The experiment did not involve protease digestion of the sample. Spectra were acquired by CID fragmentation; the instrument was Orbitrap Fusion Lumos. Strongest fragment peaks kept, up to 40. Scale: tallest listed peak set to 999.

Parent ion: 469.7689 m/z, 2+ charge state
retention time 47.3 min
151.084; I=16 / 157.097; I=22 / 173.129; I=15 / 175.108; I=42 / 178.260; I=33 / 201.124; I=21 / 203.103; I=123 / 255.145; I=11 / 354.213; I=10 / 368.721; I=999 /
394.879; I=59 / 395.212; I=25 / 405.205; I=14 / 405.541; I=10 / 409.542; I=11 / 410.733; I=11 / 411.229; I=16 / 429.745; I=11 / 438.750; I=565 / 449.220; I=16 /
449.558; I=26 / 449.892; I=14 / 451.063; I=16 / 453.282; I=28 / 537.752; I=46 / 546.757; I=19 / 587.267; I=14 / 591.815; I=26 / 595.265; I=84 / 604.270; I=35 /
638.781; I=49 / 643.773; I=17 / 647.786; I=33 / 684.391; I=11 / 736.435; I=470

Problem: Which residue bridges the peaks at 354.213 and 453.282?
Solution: Peak-to-peak difference 99.069; matches valine (V), residue mass 99.068.

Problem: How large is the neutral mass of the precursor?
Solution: The value is 937.523 Da, the product of (m/z − 1.00728) and 2.

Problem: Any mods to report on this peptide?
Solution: The answer is no.

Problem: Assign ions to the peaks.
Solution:
  255.145 y2 +HV
  354.213 y3 +V
  453.282 y4 +V
  736.435 y7 +PSV
  368.721 y7^2
  203.103 b2 +TT
  684.391 b7
  411.229 b8^2 +H
  175.108 a2

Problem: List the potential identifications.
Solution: TTPSVVVHV
ID confidence: firm, 99%